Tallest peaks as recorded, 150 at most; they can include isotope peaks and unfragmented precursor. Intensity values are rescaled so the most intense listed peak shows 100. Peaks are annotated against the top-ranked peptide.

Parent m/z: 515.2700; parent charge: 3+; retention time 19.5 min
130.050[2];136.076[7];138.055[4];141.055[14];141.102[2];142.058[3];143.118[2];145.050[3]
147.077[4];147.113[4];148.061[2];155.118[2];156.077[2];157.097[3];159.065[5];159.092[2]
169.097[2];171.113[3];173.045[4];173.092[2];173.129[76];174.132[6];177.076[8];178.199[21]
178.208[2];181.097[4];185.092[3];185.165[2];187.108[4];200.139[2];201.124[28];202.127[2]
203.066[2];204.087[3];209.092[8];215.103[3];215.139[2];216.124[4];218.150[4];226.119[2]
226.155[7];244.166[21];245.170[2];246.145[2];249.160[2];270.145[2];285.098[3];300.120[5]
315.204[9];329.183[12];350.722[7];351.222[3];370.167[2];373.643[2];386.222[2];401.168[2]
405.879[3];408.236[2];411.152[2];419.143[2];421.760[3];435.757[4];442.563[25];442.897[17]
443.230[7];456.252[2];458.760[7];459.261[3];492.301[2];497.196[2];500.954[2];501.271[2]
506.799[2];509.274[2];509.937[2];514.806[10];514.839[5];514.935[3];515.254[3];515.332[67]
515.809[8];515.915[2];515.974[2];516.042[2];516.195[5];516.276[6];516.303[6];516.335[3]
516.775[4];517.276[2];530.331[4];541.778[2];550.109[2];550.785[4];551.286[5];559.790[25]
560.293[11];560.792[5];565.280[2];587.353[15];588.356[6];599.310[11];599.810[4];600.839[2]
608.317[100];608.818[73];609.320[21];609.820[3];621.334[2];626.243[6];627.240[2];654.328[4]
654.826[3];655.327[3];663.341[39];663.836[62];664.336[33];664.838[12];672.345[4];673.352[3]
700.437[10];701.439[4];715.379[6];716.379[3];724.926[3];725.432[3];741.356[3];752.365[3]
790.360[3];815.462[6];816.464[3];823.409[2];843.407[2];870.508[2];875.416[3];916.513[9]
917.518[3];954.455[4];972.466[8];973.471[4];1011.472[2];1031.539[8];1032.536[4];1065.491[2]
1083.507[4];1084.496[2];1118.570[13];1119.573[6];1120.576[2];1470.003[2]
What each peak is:
147.11 y1
244.17 y2
315.20 y3
530.33 y5
587.35 y6
700.44 y7
350.72 y7++
815.46 y8
408.24 y8++
916.51 y9
458.76 y9++
1031.54 y10
1118.57 y11
559.79 y11++
608.32 y12++
405.88 y12+++
672.35 y13++
201.12 b2
329.18 b3
226.16 y2-H2O
550.79 y11-H2O++
599.31 y12-H2O++
663.34 y13-H2O++
663.84 y13-NH3++
1083.51 b11-H2O
173.13 a2
141.10 int(AP-CO)
143.12 int(LG-CO)
157.10 int(PS-CO)
169.10 int(AP)
171.11 int(LG)
185.09 int(PS)
200.14 int(KA)
203.07 int(SD)
226.12 int(QP)
300.12 int(PSD)
401.17 int(PSDT)
419.14 int(SDTD)
516.20 int(PSDTD)
174.13 a2 isotope
202.13 b2 isotope
245.17 y2 isotope
351.22 y7++ isotope
459.26 y9++ isotope
551.29 y11-H2O++ isotope
560.29 y11++ isotope
560.79 y11++ 2nd isotope
588.36 y6 isotope
599.81 y12-H2O++ isotope
608.82 y12++ isotope
609.32 y12++ 2nd isotope
609.82 y12++ 3rd isotope
664.34 y13-NH3++ isotope
664.84 y13-NH3++ 2nd isotope
701.44 y7 isotope
816.46 y8 isotope
917.52 y9 isotope
1032.54 y10 isotope
1119.57 y11 isotope
1120.58 y11 2nd isotope
Proposed sequence: SIQPSDTDLGSKAPK (confident, 99%)
Modifications: none
Mass error: -0.5 ppm
Observed mass: 1542.788 Da
Stretches of unproven order: S1-I2, S11-K12

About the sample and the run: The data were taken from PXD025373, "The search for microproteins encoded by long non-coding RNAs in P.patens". The sample material stems from Physcomitrium patens. No protease was added before measurement. Instrument: Q Exactive HF, HCD.